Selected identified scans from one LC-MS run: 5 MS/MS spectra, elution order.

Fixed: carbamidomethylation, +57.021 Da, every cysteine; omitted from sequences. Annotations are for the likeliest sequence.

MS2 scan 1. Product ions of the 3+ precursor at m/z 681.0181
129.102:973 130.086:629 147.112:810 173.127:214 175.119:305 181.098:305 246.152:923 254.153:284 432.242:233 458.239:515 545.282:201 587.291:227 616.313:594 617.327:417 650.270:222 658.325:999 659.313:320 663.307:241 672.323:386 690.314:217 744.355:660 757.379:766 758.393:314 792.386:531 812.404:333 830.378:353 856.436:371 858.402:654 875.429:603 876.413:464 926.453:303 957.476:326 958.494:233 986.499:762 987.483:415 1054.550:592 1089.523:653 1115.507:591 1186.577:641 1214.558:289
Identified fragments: y1+ (175.119); y2+ (246.152); y3++ (181.098); y4+ (458.239); y6+ (658.325); y7+ (757.379); y8+ (856.436); y10+ (1054.550); b6+ (744.355); b8+ (858.402); b9+ (986.499); y16-H2O++ (812.404); a9+ (958.494)
Candidate: IREETDGGKPTVVAEPDAR via the M+1 peak (prob. 0.99)

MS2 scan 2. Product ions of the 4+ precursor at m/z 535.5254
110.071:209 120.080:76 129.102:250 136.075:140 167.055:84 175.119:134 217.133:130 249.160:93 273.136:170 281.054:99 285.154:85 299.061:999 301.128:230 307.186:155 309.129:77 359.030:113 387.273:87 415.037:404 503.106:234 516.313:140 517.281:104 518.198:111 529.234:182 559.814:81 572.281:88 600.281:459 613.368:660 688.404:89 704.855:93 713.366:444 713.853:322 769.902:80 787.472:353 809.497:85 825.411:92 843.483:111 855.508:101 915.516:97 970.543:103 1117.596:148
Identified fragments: y1+ (175.119); y3+ (387.273); y4+ (516.313); y5+ (613.368); y5++ (307.186); y7+ (855.508); y8+ (970.543); y9+ (1117.596); y14++ (769.902); b2+ (301.128); b4+ (529.234); b5+ (600.281); b6+ (713.366); y13-NH3++ (704.855); a2+ (273.136); a5+ (572.281); internal IGGG (285.154); internal GGGH (309.129); immonium H (110.071); immonium F (120.080); immonium Y (136.075)
Candidate: HYLDAIGGGHFDNKPELVR via the M+1 peak (prob. 0.99)

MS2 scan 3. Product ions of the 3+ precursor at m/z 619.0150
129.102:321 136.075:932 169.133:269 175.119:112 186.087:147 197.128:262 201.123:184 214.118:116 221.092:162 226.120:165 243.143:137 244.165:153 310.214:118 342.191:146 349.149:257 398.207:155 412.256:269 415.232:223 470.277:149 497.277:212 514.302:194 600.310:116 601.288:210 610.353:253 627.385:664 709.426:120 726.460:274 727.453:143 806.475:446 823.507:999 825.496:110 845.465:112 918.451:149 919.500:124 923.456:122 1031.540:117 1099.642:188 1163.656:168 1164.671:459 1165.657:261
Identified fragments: y2+ (244.165); y4+ (415.232); y5+ (514.302); y6+ (627.385); y7+ (726.460); y8+ (823.507); y8++ (412.256); y11+ (1164.671); b2+ (221.092); b3+ (349.149); b8+ (918.451); b9+ (1031.540); y1-H2O+ (129.102); y4-NH3+ (398.207); y5-NH3+ (497.277); y6-NH3+ (610.353); y7-NH3+ (709.426); y8-NH3+ (806.475); b16-H2O++ (845.465); internal PV-CO (169.133); internal GQ (186.087); internal PV (197.128); internal VN (214.118); internal LPV (310.214); internal QVNK (470.277); immonium Y (136.075)
Candidate: YGQVNKPMLPVIVNGPK via the M+1 peak (prob. 0.99)

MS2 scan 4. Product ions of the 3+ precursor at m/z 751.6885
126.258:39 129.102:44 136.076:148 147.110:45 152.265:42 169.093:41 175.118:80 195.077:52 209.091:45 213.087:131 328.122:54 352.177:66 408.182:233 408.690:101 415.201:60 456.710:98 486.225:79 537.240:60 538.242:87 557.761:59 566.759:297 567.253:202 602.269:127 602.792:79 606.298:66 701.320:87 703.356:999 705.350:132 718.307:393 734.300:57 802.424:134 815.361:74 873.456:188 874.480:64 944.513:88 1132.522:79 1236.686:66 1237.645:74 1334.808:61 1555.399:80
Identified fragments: y1+ (175.118); y5+ (606.298); y6+ (703.356); y6++ (352.177); y7+ (802.424); y8+ (873.456); y9+ (944.513); immonium Y (136.076)
Candidate: EMLNDYPPYGQAAVPASCLR via the M+1 peak (prob. 0.90)

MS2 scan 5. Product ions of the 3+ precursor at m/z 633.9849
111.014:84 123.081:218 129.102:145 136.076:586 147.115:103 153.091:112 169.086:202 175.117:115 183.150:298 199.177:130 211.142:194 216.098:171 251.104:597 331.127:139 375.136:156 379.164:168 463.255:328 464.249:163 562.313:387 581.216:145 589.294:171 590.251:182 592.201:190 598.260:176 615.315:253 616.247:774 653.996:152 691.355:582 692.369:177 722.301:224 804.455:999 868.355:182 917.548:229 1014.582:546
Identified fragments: y1+ (147.115); y5+ (463.255); y6+ (562.313); y7+ (691.355); y8+ (804.455); y9+ (917.548); y10+ (1014.582); b6+ (722.301); y1-H2O+ (129.102); b3-H2O+ (375.136); b5-NH3+ (592.201); b7-NH3+ (868.355); a2+ (251.104); internal NT (216.098); internal NTD (331.127); internal YNT (379.164); immonium Y (136.076)
Candidate: DYNTDLYPILEVGTSAK via the M+1 peak (prob. 0.99)

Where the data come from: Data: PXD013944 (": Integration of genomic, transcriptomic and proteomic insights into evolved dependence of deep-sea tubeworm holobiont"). Metaproteomic profiling of the symbiont-bearing trophosome of a methane-seep tubeworm, integrated with symbiont genome and holobiont transcriptome data, to study host-symbiont interdependence. Trophosome tissue from three individuals served as replicates; there are no experimental treatment groups. Experimental condition: organism: Paraescarpia echinospica with endosymbiont; material: trophosome; setting: deep-sea cold seep. Protease used: trypsin. Source instrument: LTQ Orbitrap.